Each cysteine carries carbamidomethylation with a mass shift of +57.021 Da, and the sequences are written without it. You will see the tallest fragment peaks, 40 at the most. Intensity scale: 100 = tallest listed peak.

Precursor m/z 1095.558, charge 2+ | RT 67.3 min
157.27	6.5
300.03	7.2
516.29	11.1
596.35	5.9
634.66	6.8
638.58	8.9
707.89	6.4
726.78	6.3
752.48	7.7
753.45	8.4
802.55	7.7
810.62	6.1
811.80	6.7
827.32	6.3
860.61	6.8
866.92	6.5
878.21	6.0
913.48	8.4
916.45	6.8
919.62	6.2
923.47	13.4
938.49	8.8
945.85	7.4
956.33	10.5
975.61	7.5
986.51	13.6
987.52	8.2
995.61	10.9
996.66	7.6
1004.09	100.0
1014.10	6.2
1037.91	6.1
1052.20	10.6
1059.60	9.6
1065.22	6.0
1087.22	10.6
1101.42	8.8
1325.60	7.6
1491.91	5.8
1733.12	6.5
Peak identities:
ion	m/z
y5	516.29
b9	995.61
y8	938.49
b9 isotope	996.66
a2	157.27
Peptide: ALPQGWVNEGTVWHVNPTGK (90%)
Monoisotopic mass: 2189.1018 Da | Explained intensity: 11% | Observed mass: 2189.101 Da | Stretches of unproven order: A1-E9, G10-V12, W13-V15, N16-K20

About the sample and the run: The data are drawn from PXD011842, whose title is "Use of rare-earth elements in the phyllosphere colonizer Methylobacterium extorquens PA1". Taxonomy: Methylorubrum extorquens PA1. Protein digestion was performed with trypsin. Instrument used: Orbitrap Fusion. Fragmentation used: HCD. Low-resolution MS/MS; allow 0.5 m/z on fragment masses.